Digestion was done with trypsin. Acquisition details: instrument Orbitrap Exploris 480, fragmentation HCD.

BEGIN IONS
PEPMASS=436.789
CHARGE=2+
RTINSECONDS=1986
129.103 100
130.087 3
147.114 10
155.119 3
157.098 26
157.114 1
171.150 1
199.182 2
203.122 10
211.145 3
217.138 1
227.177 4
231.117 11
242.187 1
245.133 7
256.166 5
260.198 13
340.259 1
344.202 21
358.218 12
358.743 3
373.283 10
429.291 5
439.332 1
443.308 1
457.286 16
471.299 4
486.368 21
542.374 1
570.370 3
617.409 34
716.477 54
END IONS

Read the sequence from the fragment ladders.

Neutral precursor mass: 871.563 Da, from m/z 436.789 at charge 2+.

Series: y; read from: C-terminus; start: water plus a proton (19.018):
y1 147.114: +128.096 = K
y2 260.198: +113.084 = L/I
y3 373.283: +113.085 = L/I
y4 486.368: +113.085 = L/I
y5 617.409: +131.041 = M
y6 716.477: +99.068 = V
Step from the final y ion to the whole peptide (MH+): 156.09 = tentatively R, or G + V, order unknown

b series, N-terminal end first, starting from the mass of a proton (1.007):
b? 157.098: +156.091 = tentatively R, or G + V, order unknown
b? 256.166: +99.068 = V

So far the sequence reads <156.091>VMLLLK, with masses in place of the unread parts. Leu and Ile weigh the same, so both are written L.

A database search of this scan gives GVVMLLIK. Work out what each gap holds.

156.091: GV, 156.090 by calculation
The whole peptide comes to 871.556 Da, against 871.563 measured.

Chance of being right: 0.99
Assigned peaks: 129.103: a2; 130.087: y1-NH3; 147.114: y1; 157.098: b2; 199.182: int. LL-CO; 203.122: int. VM-CO; 217.138: int. ML-CO; 227.177: int. LL; 231.117: int. VM; 242.187: y2-H2O; 245.133: int. ML; 256.166: b3; 260.198: y2; 340.259: int. LLI; 344.202: int. VML; 358.218: int. MLL; 358.743: y6 2+; 373.283: y3; 457.286: int. VMLL; 471.299: int. MLLI; 486.368: y4; 617.409: y5; 716.477: y6